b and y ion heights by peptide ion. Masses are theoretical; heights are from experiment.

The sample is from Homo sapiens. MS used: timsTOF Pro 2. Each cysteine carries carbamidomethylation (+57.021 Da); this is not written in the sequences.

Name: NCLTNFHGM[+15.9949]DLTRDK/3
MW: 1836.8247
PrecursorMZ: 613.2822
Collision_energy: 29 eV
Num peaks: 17
275.081 272 b2
388.165 375 b3
418.241 436 y3
476.232 275 y8 2+
519.289 82 y4
544.761 238 y9 2+
618.296 465 y10 2+
632.373 55 y5
675.317 296 y11 2+
725.841 595 y12 2+
747.400 106 y6
782.383 999 y13 2+
862.398 243 y14 2+
887.383 140 b7
894.435 270 y7
951.456 351 y8
1088.515 164 y9

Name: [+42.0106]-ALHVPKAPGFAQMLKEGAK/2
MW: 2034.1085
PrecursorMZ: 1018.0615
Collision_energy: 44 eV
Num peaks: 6
275.171 916 y3
364.198 879 b3
463.266 953 b4
688.414 999 b6
904.492 426 y8
1572.857 518 y15

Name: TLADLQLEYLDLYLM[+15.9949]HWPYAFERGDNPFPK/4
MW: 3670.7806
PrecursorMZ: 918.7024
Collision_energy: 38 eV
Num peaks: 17
215.139 990 b2
286.176 999 b3
401.203 982 b4
514.287 853 b5
642.346 517 b6
755.430 439 b7
862.415 740 y14 2+
884.472 396 b8
1004.462 603 y16 2+
1059.522 879 y9
1061.004 233 y17 2+
1142.536 491 y18 2+
1199.078 715 y19 2+
1275.647 336 b11
1313.133 818 y21 2+
1394.665 775 y22 2+
1535.736 586 b25 2+

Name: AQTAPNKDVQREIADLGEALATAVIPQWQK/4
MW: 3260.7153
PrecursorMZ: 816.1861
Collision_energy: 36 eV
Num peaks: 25
372.188 24 b4
461.251 218 y3
485.279 199 y8 2+
571.322 64 y10 2+
589.309 104 y4
663.382 147 y12 2+
686.362 906 y5
726.384 159 b13 2+
761.902 195 b14 2+
799.446 622 y6
819.416 344 b15 2+
875.958 197 b16 2+
898.515 999 y7
904.469 185 b17 2+
968.990 612 b18 2+
969.552 261 y8
1004.508 672 b19 2+
1061.050 311 b20 2+
1070.599 384 y9
1096.569 199 b21 2+
1141.636 337 y10
1147.093 304 b22 2+
1182.611 270 b23 2+
1232.146 187 b24 2+
1288.688 268 b25 2+

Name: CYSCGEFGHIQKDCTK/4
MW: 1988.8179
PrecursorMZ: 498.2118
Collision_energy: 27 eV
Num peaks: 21
324.101 204 b2
408.191 551 y3
411.133 257 b3
446.731 515 y7 2+
515.261 458 y8 2+
523.218 544 y4
543.772 538 y9 2+
571.164 241 b4
617.306 999 y10 2+
628.185 508 b5
651.313 144 y5
681.827 354 y11 2+
710.338 735 y12 2+
757.228 277 b6
779.372 621 y6
790.353 478 y13 2+
833.869 210 y14 2+
892.456 220 y7
961.318 197 b8
1086.536 254 y9
1419.669 194 y12

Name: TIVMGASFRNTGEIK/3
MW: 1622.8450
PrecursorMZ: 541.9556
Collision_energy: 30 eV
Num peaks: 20
260.197 110 y2
314.207 192 b3
446.261 259 y4
526.280 255 y9 2+
547.309 116 y5
561.799 175 y10 2+
590.309 373 y11 2+
618.314 394 b12 2+
655.830 529 y12 2+
661.352 255 y6
705.364 999 y13 2+
761.906 316 y14 2+
807.407 238 b8
817.453 114 y7
964.521 86 y8
1051.553 65 y9
1122.590 126 y10
1179.612 152 y11
1235.620 257 b12
1310.652 97 y12

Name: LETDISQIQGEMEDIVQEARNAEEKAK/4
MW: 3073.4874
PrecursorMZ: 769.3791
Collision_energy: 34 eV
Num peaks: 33
243.134 599 b2
344.182 261 b3
346.245 225 y3
459.209 563 b4
508.778 705 y9 2+
572.293 534 b5
573.299 392 y10 2+
637.328 647 y11 2+
659.325 247 b6
675.367 349 y6
686.863 363 y12 2+
743.405 814 y13 2+
787.383 621 b7
789.410 189 y7
800.918 389 y14 2+
865.439 785 y15 2+
900.467 345 b8
930.960 174 y16 2+
945.511 363 y8
995.481 999 y17 2+
1016.548 207 y9
1023.992 716 y18 2+
1028.526 283 b9
1085.547 283 b10
1088.021 352 y19 2+
1144.563 287 y20 2+
1145.591 287 y10
1200.571 196 b21 2+
1208.592 374 y21 2+
1214.590 298 b11
1252.108 171 y22 2+
1273.650 258 y11
1300.611 189 b23 2+

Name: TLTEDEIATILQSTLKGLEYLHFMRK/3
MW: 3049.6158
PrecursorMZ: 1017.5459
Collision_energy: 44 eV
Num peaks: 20
316.187 557 b3
497.768 748 y7 2+
560.256 517 b5
581.323 605 y4
689.299 707 b6
718.382 61 y5
802.383 347 b7
861.972 136 y14 2+
873.420 326 b8
982.543 462 y16 2+
1029.054 999 b19 2+
1087.552 469 b10
1089.609 897 y18 2+
1125.127 632 y19 2+
1181.669 387 y20 2+
1236.656 428 y9
1246.191 781 y21 2+
1303.704 204 y22 2+
1368.225 408 y23 2+
1418.749 476 y24 2+

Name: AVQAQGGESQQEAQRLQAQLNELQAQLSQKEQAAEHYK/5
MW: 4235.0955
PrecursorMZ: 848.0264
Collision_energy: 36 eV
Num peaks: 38
288.642 726 y4 2+
299.171 401 b3
370.208 483 b4
447.235 693 y3
498.267 449 b5
555.289 354 b6
612.310 315 b7
647.315 225 y5
659.823 516 y11 2+
716.365 330 y12 2+
741.353 272 b8
780.394 502 y13 2+
784.874 583 b15 2+
815.913 999 y14 2+
828.385 167 b9
841.416 244 b16 2+
846.410 301 y7
879.942 655 y15 2+
905.446 545 b17 2+
936.484 540 y16 2+
940.964 645 b18 2+
956.443 607 b10
975.453 239 y8
1001.005 378 y17 2+
1004.993 794 b19 2+
1058.027 946 y18 2+
1061.535 645 b20 2+
1084.502 449 b11
1114.569 421 y19 2+
1118.557 177 b21 2+
1178.598 440 y20 2+
1183.078 521 b22 2+
1213.544 277 b12
1214.117 631 y21 2+
1239.620 325 b23 2+
1278.146 287 y22 2+
1403.197 440 b26 2+
1568.741 163 b15

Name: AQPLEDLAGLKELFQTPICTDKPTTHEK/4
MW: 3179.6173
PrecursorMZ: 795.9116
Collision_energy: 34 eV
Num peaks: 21
200.103 607 b2
276.155 699 y2
297.156 569 b3
410.240 492 b4
712.362 960 y6
713.853 999 y12 2+
764.377 830 y13 2+
828.406 753 y14 2+
838.430 799 b8
840.457 384 y7
895.452 546 b9
901.941 822 y15 2+
958.483 830 y16 2+
1008.536 238 b10
1023.004 638 y17 2+
1087.052 615 y18 2+
1113.577 876 b20 2+
1143.594 438 y19 2+
1172.104 292 y20 2+
1329.647 446 y11
1525.826 369 b14